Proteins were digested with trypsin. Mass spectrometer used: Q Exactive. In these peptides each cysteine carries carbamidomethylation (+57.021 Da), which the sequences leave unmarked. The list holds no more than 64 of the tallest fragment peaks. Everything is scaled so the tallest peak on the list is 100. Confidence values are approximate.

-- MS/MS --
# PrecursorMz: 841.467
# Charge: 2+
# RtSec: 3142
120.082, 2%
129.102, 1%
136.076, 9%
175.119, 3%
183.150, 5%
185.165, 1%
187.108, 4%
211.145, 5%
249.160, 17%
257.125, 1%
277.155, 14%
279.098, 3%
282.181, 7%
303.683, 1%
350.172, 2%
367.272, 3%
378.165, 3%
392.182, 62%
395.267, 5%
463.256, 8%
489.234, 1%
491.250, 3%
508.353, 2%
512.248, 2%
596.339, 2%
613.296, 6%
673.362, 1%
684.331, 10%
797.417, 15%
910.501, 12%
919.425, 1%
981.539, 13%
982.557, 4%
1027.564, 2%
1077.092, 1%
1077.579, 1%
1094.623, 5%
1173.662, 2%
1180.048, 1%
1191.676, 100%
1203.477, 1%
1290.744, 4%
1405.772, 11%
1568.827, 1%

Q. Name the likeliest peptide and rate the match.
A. IYDVPLAILATSSYR
P(correct): 0.99

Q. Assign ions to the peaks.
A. 175.12 y1 +R, 512.25 y4 +SSY, 613.30 y5 +T, 684.33 y6 +A, 797.42 y7 +L, 910.50 y8 +I, 981.54 y9 +A, 1094.62 y10 +L, 1191.68 y11 +P, 596.34 y11++, 1290.74 y12 +V, 1405.77 y13 +D, 1568.83 y14 +Y, 277.16 b2 +IY, 392.18 b3 +D, 491.25 b4 +V, 1173.66 y11-H2O, 249.16 a2, 463.26 a4, 183.15 internal PL-CO, 211.15 internal PL, 279.10 internal YD, 282.18 internal PLA, 378.17 internal YDV, 395.27 internal PLAI, 508.35 internal PLAIL, 136.08 immonium Y

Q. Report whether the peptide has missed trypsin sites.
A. It has none.

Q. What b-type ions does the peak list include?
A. b2, b3 and b4.

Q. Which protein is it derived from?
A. Phosphoribosyltransferase (DPR02_14525, A0AAQ0FD98, Burkholderia cepacia), residues 68 to 82; number of other genes with the same peptide: 12.

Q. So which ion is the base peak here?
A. The ion y11 gives the peak at m/z 1191.676; it corresponds to the last 11 residues (PLAILATSSYR), charge 1+.